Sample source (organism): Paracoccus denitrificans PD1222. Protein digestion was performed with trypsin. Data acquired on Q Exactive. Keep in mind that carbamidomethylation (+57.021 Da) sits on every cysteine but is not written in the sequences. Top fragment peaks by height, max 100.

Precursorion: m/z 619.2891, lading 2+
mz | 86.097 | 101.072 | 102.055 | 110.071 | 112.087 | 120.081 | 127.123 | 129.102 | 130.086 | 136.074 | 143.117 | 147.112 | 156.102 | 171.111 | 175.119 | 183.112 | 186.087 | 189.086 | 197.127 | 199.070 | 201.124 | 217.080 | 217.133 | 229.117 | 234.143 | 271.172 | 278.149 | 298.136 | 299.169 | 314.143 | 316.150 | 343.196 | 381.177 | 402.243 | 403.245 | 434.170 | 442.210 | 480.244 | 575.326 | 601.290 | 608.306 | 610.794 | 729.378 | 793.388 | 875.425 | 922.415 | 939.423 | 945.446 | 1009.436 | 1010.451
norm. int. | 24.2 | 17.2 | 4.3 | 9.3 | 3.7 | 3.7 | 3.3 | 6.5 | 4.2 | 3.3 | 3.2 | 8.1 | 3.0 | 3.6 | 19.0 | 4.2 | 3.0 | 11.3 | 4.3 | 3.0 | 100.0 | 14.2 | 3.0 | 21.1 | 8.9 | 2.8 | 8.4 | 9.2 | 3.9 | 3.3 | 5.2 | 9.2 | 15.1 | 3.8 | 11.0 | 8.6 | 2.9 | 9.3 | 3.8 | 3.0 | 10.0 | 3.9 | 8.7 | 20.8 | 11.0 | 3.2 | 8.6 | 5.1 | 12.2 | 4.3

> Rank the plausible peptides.
DLSEGQQVM[Oxidation]SK, 0.99

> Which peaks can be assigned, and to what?
86.097 immonium L/I, 101.072 immonium Q, 102.055 immonium E, 129.102 y1-H2O, 130.086 y1-NH3, 147.112 y1, 186.087 internal-GQ, 189.086 internal-SE-CO, 199.070 internal-SE-H2O, 201.124 a2, 217.080 internal-SE, 229.117 b2, 234.143 y2, 298.136 b3-H2O, 314.143 internal-GQQ, 316.150 b3, 381.177 y3, 480.244 y4, 608.306 y5, 793.388 y7, 922.415 y8

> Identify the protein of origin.
Two component, sigma54 specific, transcriptional regulator, Fis family (Pden_2964, A1B6A4), residues 135 to 145.

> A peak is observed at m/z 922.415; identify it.
What appears at m/z 922.415 is y8, namely the last 8 residues (EGQQVMSK), charge 1+.

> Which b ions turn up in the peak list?
b2 and b3.

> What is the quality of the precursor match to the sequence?
A theoretical m/z of 619.2901 puts the error at -1.6 ppm.